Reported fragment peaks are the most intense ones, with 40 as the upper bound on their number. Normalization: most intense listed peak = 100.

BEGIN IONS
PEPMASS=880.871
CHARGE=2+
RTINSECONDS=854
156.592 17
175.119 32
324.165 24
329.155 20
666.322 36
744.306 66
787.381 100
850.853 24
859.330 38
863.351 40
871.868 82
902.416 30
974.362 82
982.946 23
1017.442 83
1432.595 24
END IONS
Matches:
* GRDYHDDDSGYPHAR: fairly high
Modifications: none; Molecular formula: C73H101N25O27; Monoisotopic mass: 1759.7299 Da; Share of listed intensity explained: 77%; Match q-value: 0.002; Measured neutral mass: 1759.727 Da; Termini: one end was not made by the enzyme; Stretches of unproven order: G1-D3, Y4-D6, S9-A14
Assigned peaks:
- y7, 787.381
- y9, 1017.442
- b8, 974.362
- prec-H2O++, 871.868
- b6, 744.306
- b7, 859.330
- y1, 175.119
- y8, 902.416
- y12, 1432.595
- b3, 329.155

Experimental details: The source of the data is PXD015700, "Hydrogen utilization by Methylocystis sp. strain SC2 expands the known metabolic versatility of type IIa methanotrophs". Sample from Methylocystis hydrogenophila. Experimental condition: strain: SC2; material: cells. Peptides were produced with trypsin as the protease. Measured on Q Exactive.